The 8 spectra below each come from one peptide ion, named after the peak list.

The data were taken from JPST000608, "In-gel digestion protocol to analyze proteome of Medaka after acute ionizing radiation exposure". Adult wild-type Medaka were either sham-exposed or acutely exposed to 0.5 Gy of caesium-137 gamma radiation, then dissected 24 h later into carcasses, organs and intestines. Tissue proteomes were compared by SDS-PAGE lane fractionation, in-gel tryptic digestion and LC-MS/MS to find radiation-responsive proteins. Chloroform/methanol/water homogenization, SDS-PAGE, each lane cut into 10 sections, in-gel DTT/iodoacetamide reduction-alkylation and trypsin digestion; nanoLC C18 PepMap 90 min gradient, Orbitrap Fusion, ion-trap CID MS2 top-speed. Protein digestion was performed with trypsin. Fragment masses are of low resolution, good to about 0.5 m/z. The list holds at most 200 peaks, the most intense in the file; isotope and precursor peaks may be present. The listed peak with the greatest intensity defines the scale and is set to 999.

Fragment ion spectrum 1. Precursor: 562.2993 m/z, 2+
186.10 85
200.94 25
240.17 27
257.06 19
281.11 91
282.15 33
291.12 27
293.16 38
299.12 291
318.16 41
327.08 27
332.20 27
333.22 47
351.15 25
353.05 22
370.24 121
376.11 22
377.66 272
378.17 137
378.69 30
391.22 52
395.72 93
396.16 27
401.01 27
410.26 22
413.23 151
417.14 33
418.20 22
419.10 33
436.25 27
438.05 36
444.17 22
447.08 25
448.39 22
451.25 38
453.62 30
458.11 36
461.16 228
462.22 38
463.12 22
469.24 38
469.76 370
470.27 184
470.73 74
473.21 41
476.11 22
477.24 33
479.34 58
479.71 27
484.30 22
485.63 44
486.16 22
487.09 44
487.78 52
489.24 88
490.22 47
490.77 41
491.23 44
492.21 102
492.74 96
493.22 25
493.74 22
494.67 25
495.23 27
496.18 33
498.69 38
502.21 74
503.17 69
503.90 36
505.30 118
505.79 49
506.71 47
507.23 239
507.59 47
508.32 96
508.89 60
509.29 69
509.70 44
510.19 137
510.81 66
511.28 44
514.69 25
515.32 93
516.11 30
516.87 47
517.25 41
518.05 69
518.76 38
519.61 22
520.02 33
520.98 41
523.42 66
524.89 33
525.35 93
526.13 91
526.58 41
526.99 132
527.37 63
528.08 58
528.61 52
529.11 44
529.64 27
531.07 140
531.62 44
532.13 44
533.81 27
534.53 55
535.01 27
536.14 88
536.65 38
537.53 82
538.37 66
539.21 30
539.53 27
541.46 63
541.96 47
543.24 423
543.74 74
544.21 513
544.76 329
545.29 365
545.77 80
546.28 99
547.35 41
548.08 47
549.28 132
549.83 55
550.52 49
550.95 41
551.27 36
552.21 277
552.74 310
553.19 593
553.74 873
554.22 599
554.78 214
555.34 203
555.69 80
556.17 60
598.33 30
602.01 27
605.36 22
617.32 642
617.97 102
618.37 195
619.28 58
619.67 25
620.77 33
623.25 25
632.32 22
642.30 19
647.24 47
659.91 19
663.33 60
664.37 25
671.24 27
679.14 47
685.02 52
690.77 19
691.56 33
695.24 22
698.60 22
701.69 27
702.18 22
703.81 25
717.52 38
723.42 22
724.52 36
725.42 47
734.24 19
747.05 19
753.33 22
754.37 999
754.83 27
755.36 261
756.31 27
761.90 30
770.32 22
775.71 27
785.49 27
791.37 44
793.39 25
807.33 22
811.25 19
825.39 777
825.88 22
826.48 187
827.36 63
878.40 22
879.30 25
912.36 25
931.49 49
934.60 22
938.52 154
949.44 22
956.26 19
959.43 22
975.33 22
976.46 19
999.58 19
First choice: NALAHGVQSAR
ID confidence: 99%
Precursor mass error: -4.8 ppm
Cleavages seen: 9 of 10
Measured neutral mass: 1122.584 Da
Interpreted peaks: b2 186.10, b3-H2O 281.11, b3 299.12, y3 333.22, b4 370.24, y7^2 377.66, y8^2 413.23, y4 461.16, y4+i 462.22, y9^2 469.76, b5-H2O 489.24, y10^2 505.30, b5 507.23, y5-NH3 543.24, parent-H2O^2 553.74, parent-NH3^2 554.22, y6 617.32, b7 663.33, b7+i 664.37, y7 754.37, b8 791.37, y8 825.39, b9 878.40, b10-H2O 931.49, y9 938.52, b10 949.44

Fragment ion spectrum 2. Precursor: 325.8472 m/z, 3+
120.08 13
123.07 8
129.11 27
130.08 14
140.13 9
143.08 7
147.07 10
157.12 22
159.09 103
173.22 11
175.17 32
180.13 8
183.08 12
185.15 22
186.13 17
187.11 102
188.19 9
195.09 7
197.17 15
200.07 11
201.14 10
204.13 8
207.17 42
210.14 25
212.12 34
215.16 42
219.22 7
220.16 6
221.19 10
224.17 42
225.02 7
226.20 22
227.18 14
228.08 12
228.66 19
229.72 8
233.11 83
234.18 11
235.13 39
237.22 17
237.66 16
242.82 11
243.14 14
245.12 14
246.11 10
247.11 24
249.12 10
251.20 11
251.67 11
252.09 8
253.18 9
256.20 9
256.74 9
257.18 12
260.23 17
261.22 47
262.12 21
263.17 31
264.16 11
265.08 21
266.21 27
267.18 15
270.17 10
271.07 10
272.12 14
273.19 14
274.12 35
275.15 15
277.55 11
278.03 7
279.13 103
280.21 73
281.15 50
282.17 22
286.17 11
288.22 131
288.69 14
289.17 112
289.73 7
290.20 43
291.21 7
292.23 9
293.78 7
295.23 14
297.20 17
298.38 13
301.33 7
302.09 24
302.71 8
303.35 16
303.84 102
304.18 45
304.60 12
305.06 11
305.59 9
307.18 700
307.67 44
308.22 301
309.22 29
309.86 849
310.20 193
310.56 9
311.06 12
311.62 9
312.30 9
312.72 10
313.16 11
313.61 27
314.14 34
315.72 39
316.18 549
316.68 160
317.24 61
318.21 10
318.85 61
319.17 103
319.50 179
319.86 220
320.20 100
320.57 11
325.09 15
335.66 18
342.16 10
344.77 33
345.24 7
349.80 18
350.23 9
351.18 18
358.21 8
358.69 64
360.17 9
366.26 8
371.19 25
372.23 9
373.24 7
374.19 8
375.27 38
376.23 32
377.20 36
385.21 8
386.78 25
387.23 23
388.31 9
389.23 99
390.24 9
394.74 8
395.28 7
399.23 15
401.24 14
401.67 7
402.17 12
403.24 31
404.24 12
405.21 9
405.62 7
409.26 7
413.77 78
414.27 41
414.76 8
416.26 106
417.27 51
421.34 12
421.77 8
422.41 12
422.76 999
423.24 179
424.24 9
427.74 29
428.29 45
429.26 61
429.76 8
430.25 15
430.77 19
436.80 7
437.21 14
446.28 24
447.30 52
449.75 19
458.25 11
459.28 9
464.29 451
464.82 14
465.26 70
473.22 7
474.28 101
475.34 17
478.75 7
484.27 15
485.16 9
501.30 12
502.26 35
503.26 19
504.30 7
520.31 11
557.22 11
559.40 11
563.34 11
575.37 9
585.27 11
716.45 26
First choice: MKLEGELR
ID confidence: 99%
Precursor mass error: -2.2 ppm
Cleavages seen: 6 of 7
Measured neutral mass: 974.520 Da
Interpreted peaks: y1 175.17, b3^2 187.11, y2 288.22, parent-H2O^3 319.86, y7^2 422.76, y4 474.28, y4+i 475.34, b4 502.26, y6 716.45

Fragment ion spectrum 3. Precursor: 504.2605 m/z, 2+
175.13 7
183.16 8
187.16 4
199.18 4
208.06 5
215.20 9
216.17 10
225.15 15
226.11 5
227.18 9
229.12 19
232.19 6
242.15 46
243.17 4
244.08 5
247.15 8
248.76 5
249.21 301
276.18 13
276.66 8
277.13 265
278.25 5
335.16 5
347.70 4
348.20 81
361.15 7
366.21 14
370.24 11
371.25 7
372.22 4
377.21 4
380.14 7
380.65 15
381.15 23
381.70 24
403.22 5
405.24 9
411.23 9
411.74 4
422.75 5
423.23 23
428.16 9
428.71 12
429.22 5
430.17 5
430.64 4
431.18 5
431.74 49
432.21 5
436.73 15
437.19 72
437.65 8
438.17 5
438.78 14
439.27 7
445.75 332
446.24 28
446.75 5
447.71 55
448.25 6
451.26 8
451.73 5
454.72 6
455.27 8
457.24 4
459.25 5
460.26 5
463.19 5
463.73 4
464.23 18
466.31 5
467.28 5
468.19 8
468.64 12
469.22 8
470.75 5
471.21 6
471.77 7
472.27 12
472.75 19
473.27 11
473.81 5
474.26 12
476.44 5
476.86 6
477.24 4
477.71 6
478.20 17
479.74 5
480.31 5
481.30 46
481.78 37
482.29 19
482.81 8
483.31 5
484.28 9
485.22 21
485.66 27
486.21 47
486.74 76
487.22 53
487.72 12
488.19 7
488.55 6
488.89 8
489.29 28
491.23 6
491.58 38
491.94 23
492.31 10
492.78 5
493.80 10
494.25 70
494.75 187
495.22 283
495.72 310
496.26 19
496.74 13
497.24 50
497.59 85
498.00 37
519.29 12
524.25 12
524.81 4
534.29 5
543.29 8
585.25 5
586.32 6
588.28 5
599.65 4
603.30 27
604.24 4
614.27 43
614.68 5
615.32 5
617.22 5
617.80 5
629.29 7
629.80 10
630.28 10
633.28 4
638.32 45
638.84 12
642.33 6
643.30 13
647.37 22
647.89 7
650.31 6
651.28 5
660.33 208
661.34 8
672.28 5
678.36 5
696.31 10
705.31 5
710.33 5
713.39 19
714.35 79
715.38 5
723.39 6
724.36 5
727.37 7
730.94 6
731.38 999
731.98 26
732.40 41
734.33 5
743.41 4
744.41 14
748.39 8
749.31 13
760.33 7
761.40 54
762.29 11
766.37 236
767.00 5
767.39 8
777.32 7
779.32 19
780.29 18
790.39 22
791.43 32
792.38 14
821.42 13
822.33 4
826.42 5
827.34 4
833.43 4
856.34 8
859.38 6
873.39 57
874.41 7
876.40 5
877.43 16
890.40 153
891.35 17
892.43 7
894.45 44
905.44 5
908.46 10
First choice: LYAGNKNEV
ID confidence: 99%
Precursor mass error: -1.9 ppm
Cleavages seen: 8 of 8
Measured neutral mass: 1006.506 Da
Interpreted peaks: a2 249.21, b2 277.13, b3 348.20, b8^2 445.75, y8^2 447.71, y4 489.29, parent-H2O^2 495.72, y5 603.30, y5+i 604.24, b6 647.37, y6 660.33, y6+i 661.34, y7-NH3 714.35, y7-NH3+i 715.38, y7 731.38, b7 761.40, b7+i 762.29, b8-NH3 873.39, b8-NH3+i 874.41, b8 890.40, b8+i 891.35, y8 894.45

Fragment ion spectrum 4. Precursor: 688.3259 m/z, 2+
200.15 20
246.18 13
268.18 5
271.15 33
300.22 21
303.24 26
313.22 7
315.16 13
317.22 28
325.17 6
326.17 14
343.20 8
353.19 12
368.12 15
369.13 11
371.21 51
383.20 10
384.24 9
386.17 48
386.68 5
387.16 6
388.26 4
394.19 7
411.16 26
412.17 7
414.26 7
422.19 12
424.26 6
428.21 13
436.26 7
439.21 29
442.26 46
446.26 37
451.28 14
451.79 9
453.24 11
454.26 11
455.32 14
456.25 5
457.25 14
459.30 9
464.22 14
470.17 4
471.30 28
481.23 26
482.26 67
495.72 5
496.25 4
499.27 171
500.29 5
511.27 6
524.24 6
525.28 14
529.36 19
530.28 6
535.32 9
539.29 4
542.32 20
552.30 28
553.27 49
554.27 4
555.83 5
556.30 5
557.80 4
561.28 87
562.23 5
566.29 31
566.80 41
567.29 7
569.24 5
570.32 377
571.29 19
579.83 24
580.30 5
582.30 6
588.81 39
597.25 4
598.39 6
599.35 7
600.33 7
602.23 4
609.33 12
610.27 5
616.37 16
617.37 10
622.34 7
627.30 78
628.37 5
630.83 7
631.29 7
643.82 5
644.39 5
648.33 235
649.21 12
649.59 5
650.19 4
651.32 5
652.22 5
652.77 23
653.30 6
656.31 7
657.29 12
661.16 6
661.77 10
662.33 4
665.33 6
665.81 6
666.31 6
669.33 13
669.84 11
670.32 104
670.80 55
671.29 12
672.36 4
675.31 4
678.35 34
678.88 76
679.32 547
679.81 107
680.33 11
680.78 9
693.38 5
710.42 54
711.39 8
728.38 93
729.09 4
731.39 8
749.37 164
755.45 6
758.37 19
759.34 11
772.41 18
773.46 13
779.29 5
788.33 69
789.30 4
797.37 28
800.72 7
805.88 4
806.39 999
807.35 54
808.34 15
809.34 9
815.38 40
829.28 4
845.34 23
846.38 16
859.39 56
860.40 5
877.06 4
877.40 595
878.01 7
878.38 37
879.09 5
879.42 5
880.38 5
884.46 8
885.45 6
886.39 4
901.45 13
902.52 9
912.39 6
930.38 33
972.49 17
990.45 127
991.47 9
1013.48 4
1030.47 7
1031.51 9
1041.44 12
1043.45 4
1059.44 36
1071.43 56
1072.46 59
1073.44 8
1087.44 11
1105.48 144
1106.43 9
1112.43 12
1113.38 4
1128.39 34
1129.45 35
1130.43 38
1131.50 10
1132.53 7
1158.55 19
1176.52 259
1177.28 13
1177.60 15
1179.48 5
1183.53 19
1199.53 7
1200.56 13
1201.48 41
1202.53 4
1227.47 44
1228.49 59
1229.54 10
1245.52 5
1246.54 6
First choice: AQADLAGTSDEAAR
ID confidence: 99%
Precursor mass error: -0.2 ppm
Cleavages seen: 12 of 13
Measured neutral mass: 1374.637 Da
Interpreted peaks: b2 200.15, b3 271.15, y3-NH3 300.22, y3 317.22, b4 386.17, y9^2 439.21, y4 446.26, a5 471.30, b5-H2O 481.23, b5-NH3 482.26, b5 499.27, b5+i 500.29, a6 542.32, b6-H2O 552.30, y5 561.28, y5+i 562.23, b6 570.32, b6+i 571.29, y12^2 588.81, b7 627.30, b7+i 628.37, y6 648.33, y6+i 649.21, parent-H2O^2 679.32, b8-H2O 710.42, b8 728.38, y7 749.37, y8-H2O 788.33, y8-H2O+i 789.30, b9-H2O 797.37, y8 806.39, y8+i 807.35, b9 815.38, y9-H2O 859.39, y9-H2O+i 860.40, y9 877.40, b10 930.38, y10 990.45, y10+i 991.47, b11 1059.44, y11 1105.48, y11+i 1106.43, b12 1130.43, b12+i 1131.50, y12 1176.52, b13 1201.48, b13+i 1202.53

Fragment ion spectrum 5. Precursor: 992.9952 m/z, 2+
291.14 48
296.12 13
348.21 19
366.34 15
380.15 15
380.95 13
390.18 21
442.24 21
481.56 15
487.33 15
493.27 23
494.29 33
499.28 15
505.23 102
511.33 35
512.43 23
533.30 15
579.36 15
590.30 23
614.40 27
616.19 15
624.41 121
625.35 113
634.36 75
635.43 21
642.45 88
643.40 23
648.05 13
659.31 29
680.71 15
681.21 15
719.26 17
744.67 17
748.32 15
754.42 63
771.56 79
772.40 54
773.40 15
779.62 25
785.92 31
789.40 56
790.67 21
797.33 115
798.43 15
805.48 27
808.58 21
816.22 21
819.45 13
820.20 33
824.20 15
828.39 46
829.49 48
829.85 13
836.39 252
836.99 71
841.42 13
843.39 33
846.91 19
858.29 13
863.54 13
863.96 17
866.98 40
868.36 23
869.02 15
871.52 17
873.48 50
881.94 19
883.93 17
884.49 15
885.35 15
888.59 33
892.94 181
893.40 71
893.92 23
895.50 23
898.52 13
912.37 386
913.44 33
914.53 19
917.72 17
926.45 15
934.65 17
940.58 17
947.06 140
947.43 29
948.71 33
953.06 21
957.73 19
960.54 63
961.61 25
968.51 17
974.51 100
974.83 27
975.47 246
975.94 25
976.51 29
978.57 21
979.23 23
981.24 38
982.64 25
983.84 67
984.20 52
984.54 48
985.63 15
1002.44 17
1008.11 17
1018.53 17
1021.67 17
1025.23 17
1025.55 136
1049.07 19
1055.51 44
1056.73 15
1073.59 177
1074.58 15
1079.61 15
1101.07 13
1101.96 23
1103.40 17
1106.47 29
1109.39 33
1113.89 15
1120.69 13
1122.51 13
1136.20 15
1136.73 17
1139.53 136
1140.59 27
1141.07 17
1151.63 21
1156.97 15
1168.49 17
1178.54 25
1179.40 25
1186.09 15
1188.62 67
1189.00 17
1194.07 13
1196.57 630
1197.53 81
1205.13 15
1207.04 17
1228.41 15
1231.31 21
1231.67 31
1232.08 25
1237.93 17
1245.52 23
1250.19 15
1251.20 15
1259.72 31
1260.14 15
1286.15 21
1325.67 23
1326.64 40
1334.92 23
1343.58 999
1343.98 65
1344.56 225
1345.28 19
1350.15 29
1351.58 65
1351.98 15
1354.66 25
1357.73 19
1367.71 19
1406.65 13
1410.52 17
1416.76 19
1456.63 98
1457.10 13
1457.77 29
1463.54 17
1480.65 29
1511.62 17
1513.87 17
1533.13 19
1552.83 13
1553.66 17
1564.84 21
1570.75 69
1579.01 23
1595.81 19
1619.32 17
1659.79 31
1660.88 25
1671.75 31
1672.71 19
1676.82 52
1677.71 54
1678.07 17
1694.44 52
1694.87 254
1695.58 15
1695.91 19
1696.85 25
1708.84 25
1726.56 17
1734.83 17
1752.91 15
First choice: SIITNIFGNLDYEDVGSK
ID confidence: 99%
Precursor mass error: -1.6 ppm
Cleavages seen: 14 of 17
Measured neutral mass: 1983.976 Da
Interpreted peaks: y3 291.14, y4 390.18, y5 505.23, b5-H2O 511.33, a6 614.40, b6-H2O 624.41, y6 634.36, y6+i 635.43, b6 642.45, b6+i 643.40, y14^2 785.92, b7 789.40, y7 797.33, y7+i 798.43, b8-H2O 828.39, b8-NH3 829.49, y15^2 836.39, y16^2 892.94, y8 912.37, y8+i 913.44, b9 960.54, b9+i 961.61, y9 1025.55, b10-H2O 1055.51, b10 1073.59, b10+i 1074.58, y10 1139.53, y10+i 1140.59, y11-H2O 1178.54, b11 1188.62, y11 1196.57, y11+i 1197.53, y12-H2O 1325.67, y12-NH3 1326.64, y12 1343.58, y13 1456.63, b13 1480.65, y14 1570.75, y15 1671.75, y15+i 1672.71, b15-H2O 1676.82, b15-H2O+i 1677.71, b15 1694.87

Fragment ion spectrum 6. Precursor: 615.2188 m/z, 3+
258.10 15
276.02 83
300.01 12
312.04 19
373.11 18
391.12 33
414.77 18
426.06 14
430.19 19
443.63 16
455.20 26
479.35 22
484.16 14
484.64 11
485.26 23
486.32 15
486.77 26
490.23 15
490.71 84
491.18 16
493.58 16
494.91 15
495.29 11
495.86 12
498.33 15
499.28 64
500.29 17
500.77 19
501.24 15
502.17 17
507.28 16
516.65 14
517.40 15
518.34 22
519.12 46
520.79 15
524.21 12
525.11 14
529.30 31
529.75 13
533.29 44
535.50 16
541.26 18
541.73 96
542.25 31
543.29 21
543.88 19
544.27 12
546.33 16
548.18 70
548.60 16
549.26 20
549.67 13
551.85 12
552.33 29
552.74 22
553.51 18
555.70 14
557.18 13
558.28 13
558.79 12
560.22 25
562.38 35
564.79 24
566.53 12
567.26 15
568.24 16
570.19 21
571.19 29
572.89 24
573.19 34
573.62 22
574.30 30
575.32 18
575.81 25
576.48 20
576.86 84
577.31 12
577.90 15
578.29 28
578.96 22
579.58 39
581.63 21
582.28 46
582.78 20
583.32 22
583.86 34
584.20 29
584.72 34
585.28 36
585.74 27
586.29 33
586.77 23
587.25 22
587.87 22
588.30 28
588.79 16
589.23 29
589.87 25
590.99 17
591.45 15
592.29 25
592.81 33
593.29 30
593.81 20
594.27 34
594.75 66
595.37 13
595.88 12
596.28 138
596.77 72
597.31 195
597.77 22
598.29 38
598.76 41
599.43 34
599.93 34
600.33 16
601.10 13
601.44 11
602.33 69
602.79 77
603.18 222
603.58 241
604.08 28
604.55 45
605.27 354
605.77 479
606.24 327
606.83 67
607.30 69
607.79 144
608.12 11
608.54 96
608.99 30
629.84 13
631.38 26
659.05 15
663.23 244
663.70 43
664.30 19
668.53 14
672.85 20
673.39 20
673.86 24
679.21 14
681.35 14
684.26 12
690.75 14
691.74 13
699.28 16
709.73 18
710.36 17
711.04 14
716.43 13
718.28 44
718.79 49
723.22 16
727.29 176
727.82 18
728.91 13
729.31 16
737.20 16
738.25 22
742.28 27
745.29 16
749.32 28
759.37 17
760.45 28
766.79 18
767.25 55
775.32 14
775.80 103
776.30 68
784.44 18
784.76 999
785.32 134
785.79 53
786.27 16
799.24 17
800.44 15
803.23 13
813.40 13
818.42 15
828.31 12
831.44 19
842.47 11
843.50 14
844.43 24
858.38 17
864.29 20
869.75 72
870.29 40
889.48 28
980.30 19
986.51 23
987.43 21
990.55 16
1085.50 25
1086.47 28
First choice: DC(cam)DQTEDAC(cam)YNC(cam)HR
ID confidence: 99%
Precursor mass error: -0.5 ppm
Cleavages seen: 5 of 13
Measured neutral mass: 1842.635 Da
Interpreted peaks: b2 276.02, b3 391.12, y7^2 490.71, b4 519.12, y13^3 576.86, b5-NH3 603.18, y10^2 663.23, y11^2 727.29, y12-H2O^2 775.80, y12^2 784.76

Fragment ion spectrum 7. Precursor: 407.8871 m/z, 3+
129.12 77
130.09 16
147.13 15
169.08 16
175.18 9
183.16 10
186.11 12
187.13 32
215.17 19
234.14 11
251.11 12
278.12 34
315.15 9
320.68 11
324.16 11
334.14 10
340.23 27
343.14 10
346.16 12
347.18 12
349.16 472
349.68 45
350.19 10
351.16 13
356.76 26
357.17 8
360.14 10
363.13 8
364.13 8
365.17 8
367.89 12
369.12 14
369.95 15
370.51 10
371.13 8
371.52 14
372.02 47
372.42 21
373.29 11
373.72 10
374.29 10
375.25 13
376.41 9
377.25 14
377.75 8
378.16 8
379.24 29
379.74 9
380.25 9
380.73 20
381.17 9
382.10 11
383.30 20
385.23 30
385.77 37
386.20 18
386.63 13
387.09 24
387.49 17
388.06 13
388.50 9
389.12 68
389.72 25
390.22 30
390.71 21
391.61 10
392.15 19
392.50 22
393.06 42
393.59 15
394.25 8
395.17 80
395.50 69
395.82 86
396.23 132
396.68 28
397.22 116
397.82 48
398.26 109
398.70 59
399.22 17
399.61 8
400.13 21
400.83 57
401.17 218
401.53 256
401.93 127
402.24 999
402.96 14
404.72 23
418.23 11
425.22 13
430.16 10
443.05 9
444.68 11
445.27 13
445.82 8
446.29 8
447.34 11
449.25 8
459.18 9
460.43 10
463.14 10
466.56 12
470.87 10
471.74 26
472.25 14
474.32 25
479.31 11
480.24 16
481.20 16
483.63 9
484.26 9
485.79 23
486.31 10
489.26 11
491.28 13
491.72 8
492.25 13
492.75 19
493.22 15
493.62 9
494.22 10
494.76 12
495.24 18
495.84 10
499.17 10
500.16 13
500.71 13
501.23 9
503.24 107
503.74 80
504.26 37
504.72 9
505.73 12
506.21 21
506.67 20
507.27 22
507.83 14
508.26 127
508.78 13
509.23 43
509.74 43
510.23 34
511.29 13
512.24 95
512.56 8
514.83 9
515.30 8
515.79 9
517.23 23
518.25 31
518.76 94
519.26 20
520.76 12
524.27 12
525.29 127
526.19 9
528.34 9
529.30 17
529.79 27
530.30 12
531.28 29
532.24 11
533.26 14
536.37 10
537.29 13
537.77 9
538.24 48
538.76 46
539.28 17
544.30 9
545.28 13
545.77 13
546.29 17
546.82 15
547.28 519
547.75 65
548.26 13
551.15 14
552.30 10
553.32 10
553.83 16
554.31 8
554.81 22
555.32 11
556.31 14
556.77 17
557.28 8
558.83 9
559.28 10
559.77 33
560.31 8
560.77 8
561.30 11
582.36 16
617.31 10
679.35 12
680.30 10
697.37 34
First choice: KGPLEGKDYSK
ID confidence: 99%
Precursor mass error: -0.5 ppm
Cleavages seen: 6 of 10
Measured neutral mass: 1220.639 Da
Interpreted peaks: y1-H2O 129.12, y6^2 349.16, b4 396.23, y3 397.22, parent-H2O^3 402.24, b5-NH3 508.26, y4 512.24, y9^2 518.76, b5 525.29, b5+i 526.19, y10^2 547.28, y6 697.37

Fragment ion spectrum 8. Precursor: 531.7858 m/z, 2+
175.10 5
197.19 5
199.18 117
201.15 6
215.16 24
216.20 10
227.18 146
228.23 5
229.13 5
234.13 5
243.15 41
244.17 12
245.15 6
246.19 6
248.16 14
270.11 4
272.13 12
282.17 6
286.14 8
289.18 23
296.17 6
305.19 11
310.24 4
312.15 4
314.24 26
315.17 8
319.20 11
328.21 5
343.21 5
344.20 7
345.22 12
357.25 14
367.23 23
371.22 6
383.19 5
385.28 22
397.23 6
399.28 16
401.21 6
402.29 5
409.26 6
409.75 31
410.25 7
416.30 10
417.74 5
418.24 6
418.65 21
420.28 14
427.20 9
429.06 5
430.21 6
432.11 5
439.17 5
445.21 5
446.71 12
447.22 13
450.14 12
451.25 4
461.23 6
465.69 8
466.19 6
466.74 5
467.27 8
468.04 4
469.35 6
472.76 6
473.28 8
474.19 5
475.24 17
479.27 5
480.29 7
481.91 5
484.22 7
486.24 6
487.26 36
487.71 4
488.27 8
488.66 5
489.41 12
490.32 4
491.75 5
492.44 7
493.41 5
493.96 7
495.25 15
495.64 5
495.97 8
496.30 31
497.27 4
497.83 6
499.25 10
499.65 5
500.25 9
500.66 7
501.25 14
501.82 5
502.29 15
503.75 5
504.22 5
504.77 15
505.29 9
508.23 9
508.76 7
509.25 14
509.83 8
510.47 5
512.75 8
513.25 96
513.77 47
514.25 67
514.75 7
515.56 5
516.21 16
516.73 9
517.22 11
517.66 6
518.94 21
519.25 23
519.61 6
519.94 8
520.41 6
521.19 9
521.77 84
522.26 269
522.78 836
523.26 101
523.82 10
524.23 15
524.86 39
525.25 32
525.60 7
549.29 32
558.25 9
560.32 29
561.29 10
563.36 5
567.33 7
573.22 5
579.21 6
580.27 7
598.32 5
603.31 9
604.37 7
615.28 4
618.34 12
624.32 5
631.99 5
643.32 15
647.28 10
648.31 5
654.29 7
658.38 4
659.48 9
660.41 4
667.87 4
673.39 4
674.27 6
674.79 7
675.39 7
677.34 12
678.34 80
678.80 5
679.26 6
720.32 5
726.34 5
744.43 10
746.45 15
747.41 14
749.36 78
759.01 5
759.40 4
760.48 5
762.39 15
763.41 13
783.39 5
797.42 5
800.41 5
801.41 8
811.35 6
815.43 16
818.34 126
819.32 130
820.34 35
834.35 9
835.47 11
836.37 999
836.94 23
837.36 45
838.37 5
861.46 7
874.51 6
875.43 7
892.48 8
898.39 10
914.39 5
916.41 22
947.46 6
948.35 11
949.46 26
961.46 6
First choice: LLSAEETATK
ID confidence: 99%
Precursor mass error: -3.2 ppm
Cleavages seen: 6 of 9
Measured neutral mass: 1061.557 Da
Interpreted peaks: a2 199.18, b2 227.18, b3 314.24, b4-H2O 367.23, b4 385.28, y8^2 418.65, b5-H2O 496.30, b5-H2O+i 497.27, b5 514.25, parent-H2O^2 522.78, y5 549.29, y6 678.34, y7 749.36, y8-H2O 818.34, y8-NH3 819.32, y8-NH3+i 820.34, y8 836.37, b9 916.41, y9 949.46